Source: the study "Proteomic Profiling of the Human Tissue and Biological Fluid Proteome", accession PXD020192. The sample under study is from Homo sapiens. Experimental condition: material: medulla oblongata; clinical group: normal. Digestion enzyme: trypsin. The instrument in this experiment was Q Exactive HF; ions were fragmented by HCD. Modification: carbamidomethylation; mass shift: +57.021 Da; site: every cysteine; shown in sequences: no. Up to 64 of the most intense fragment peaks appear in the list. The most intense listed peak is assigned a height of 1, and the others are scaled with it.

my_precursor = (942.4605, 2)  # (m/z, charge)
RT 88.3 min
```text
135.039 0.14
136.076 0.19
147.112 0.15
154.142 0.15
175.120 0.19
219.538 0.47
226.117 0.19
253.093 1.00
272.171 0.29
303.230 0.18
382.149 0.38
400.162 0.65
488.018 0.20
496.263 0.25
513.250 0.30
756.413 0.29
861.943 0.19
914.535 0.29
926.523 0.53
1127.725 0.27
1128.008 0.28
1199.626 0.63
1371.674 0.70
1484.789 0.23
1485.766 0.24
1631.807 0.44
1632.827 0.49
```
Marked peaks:
| m/z | ion |
|---|---|
| 175.120 | y1+ |
| 272.171 | y2+ |
| 496.263 | y4+ |
| 756.413 | y6+ |
| 926.523 | y8+ |
| 1199.626 | y10+ |
| 1371.674 | y12+ |
| 1484.789 | y13+ |
| 1631.807 | y14+ |
| 253.093 | b2+ |
| 400.162 | b3+ |
| 513.250 | b4+ |
| 382.149 | b3-H2O+ |
Peptide: HDFLGDSWGILFSHPR (prob. 0.99)
Mods: none
Chemical formula: C88H122N24O23
Error: -2.7 ppm
Cleavages seen: 9 of 15
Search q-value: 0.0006
Protein's organism: Homo sapiens
Observed mass: 1882.906 Da